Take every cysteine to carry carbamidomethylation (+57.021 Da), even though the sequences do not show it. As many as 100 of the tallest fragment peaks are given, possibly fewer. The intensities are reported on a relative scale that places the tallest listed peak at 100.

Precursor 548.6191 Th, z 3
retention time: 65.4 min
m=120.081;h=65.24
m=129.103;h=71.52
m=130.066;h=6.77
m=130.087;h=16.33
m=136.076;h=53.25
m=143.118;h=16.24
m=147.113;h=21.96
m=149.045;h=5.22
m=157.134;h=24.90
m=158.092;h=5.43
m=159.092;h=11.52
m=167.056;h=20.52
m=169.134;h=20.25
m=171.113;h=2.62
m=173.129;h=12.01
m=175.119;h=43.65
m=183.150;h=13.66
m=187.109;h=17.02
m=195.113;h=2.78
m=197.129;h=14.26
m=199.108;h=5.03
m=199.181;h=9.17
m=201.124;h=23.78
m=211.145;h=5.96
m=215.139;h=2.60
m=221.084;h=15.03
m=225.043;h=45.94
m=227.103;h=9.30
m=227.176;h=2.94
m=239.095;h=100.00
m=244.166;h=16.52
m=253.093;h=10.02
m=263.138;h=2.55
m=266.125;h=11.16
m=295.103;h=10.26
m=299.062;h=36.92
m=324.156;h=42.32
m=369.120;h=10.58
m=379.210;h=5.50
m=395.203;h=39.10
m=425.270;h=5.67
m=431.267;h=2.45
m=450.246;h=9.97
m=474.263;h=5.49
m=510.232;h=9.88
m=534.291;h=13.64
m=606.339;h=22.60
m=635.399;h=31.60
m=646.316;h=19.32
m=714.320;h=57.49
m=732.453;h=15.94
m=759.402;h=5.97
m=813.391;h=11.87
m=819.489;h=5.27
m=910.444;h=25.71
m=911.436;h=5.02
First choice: LSPLPPEPVGFDYGR
Posterior probability: 0.99
Modified residues: none | Error: -0.0 ppm | Explained intensity: 37% | Backbone bonds with an ion: 7 of 14 | Measured neutral mass: 1642.835 Da | Stretches of unproven order: L1-S2, P3-E7, G10-F11, Y13-G14
Matched peaks:
120.081 immonium F
136.076 immonium Y
158.092 y1-NH3+
173.129 a2+
175.119 y1+
201.124 b2+
324.156 int PPE
395.203 y3+
510.232 y4+
534.291 int PLPPE
714.320 y6+
813.391 y7+
910.444 y8+

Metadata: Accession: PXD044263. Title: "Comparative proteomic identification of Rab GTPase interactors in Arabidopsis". Source organism: Arabidopsis thaliana. Proteolytic enzyme: trypsin. Instrument: Q Exactive.